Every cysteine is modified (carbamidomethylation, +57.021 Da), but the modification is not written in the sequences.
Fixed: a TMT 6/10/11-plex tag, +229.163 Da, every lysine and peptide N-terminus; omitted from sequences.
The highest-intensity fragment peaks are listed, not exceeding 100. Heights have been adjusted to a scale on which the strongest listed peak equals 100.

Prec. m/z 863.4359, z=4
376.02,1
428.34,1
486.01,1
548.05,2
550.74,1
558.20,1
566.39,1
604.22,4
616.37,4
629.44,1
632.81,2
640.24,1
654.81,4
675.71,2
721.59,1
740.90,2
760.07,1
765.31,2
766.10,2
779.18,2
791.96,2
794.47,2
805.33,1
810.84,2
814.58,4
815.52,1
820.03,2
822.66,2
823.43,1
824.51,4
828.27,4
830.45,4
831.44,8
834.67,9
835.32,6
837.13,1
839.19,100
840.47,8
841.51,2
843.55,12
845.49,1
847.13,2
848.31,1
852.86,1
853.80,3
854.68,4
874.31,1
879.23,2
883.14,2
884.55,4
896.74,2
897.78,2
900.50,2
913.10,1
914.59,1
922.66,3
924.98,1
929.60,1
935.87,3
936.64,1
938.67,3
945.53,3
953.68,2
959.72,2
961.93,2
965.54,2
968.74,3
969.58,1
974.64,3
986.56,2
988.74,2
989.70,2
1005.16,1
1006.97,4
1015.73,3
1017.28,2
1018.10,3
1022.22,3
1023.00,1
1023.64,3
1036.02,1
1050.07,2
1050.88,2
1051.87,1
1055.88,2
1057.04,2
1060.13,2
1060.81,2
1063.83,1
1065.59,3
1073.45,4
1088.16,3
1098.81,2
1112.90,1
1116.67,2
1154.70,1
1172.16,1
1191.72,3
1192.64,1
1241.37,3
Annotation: 1241.37 is y(20)++ | 616.37 is b(4) | 814.58 is b(6) | 654.81 is b(11)-H3PO4++ | 988.74 is b(18)-H3PO4++ | 839.19 is prec-H3PO4++++ | 815.52 is b(6) iso1
Sequence: AVSEVVRPAS[+79.9663]TPPIMASAIKDEDDEER
Est. probability: 60%
Runners-up: AVSEVVRPAST[+79.9663]PPIMASAIKDEDDEER 25%; AVSEVVRPASTPPIMAS[+79.9663]AIKDEDDEER 10%
Same sequence; the site is what is uncertain.
From protein: SRC kinase signaling inhibitor 1 (Srcin1, Q9QWI6)

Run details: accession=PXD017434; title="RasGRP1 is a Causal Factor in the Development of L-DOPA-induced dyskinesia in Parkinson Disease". Organism of origin: Mus musculus. Striatum lysed in RIPA, acetone precipitated, reduced/alkylated, trypsin digested, TMT labelled and pooled; phosphopeptides enriched with Fe-NTA; nanoLC on PepMap C18 (240 min gradient), Orbitrap Fusion SPS-MS3. Sample conditions: material: striatum; treatment: L-DOPA; extract: phosphopeptide enrichment (Fe-NTA). Proteins were proteolysed with trypsin. Acquisition: CID on Orbitrap Fusion. Fragments were measured at unit resolution, so match them within 0.5 m/z.